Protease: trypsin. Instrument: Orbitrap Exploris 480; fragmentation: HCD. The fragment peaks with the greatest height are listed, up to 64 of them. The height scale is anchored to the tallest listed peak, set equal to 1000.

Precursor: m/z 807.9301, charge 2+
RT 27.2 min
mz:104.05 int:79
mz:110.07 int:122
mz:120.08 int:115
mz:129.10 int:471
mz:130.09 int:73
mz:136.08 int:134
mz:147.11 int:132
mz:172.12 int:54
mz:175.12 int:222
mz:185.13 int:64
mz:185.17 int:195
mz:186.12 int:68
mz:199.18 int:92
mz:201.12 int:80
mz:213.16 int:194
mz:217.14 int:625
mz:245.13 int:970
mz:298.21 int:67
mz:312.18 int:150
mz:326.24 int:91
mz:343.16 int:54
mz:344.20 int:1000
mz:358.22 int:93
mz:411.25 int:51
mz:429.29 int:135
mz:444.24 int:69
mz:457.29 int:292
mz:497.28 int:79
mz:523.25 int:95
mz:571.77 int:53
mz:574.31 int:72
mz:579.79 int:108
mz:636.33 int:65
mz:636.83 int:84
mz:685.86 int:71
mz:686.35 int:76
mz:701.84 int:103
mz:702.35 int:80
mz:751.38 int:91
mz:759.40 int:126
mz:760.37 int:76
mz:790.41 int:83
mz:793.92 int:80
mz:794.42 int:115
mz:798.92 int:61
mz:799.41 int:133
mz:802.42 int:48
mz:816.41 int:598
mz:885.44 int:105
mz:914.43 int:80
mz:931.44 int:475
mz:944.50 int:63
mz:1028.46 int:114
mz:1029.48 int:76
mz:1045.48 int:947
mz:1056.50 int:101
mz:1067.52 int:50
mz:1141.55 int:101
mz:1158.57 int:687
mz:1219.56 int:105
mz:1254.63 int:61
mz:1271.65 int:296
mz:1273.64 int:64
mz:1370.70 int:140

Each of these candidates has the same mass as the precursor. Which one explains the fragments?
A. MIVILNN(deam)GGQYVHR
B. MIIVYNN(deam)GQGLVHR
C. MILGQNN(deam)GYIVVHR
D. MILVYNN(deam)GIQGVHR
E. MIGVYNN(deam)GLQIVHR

Chosen: A (MIVILNN(deam)GGQYVHR). Matched b and y fragment ions: 17 for A, 10 for B, 7 for C, 10 for D and 6 for E.

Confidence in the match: near certain, 99%
Fragment ions:
104.05  imm. M
110.07  imm. H
136.08  imm. Y
175.12  y1
185.17  int IV-CO
213.16  int IV
217.14  a2
245.13  b2
312.18  y2
326.24  int IVI
343.16  int LNN(deam)
344.20  b3
411.25  y3
429.29  a4
457.29  b4
523.25  y9^2
574.31  y4
579.79  y10^2
636.33  y11^2
636.83  y11^2 iso1
685.86  y12^2
759.40  y6
798.92  precursor-H2O^2
799.41  precursor-NH3^2
816.41  y7
931.44  y8
1028.46  y9-NH3
1045.48  y9
1141.55  y10-NH3
1158.57  y10
1254.63  y11-NH3
1271.65  y11